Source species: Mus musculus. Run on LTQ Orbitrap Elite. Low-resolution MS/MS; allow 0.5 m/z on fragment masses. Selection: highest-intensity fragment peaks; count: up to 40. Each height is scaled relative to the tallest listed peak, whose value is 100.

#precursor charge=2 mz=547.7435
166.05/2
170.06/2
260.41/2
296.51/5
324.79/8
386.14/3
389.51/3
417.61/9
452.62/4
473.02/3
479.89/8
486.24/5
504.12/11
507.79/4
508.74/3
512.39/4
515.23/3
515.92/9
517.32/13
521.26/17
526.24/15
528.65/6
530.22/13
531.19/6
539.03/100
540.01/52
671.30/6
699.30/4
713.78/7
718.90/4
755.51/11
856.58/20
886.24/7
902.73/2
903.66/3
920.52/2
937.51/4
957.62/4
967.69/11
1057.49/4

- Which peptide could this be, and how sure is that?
    HTTGPHC[+57.0215]ER, probability 95%

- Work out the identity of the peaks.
  - 539.03: prec-H2O++
- 755.51: y6
- 856.58: y7
- 920.52: b8
- 957.62: y8

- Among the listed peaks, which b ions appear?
  b8.

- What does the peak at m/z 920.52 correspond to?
  Identity of m/z 920.52: b8 - the first 8 residues (HTTGPHCE), charge 1+.